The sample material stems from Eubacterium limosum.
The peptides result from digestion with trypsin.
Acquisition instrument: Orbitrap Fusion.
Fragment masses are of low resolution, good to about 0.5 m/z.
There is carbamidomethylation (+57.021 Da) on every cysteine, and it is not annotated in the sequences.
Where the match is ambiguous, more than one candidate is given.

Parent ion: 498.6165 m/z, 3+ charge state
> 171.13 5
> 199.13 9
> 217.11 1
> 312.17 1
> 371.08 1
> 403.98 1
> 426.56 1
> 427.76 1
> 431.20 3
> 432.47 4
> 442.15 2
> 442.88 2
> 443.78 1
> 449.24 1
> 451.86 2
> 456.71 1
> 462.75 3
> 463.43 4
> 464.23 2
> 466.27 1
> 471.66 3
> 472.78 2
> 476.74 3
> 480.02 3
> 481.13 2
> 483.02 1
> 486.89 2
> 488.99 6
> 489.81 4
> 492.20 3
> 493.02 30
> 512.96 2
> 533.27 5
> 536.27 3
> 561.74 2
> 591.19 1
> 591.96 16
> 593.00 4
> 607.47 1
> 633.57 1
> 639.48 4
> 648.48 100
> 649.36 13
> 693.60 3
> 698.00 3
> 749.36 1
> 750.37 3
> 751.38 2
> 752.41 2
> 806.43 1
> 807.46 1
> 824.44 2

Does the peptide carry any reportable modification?
No.

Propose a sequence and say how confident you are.
1) VVIGTVAGDLHDIGK, probability 99%

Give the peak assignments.
648.48 [y(13)^2] | 493.02 [p-18^3] | 591.96 [y(12)^2] | 199.13 [b(2)] | 171.13 [a(2)] | 698.00 [y(14)^2]

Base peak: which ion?
The signal at m/z 648.48 corresponds to y(13)^2, namely the last 13 residues (IGTVAGDLHDIGK), charge 2+.

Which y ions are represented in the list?
y12, y13 and y14.

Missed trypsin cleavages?
It has none.